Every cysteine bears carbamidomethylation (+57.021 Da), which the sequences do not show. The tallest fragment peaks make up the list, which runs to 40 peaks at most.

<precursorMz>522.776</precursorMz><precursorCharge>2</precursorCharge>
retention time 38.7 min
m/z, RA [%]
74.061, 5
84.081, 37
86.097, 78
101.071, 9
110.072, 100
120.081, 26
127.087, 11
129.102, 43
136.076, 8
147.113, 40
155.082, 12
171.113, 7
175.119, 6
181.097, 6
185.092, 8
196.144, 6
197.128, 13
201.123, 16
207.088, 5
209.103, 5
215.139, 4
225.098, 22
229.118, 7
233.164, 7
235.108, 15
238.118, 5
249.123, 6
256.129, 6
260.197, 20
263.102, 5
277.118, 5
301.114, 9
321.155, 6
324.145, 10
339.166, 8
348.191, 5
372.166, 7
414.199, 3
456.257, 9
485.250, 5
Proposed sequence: HSFLANDLK
How sure: 98%
Competing matches: none in contention
Monoisotopic mass: 1043.5400 Da | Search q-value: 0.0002
Peak assignments: imm(K-NH3) 84.081, imm(L/I) 86.097, imm(H) 110.072, imm(F) 120.081, y1-H2O+ 129.102, y1+ 147.113, internal-DL-CO 201.123, b2-H2O+ 207.088, b2+ 225.098, internal-DL 229.118, internal-SF 235.108, y2+ 260.197, internal-AND 301.114, internal-SFL 348.191, b3+ 372.166, internal-LAND 414.199, b4+ 485.250

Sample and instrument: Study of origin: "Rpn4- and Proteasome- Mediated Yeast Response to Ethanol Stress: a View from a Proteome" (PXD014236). The analysed material came from Saccharomyces cerevisiae. Sample details: medium: YPD. The proteins had been digested by trypsin. Recorded on Q Exactive HF.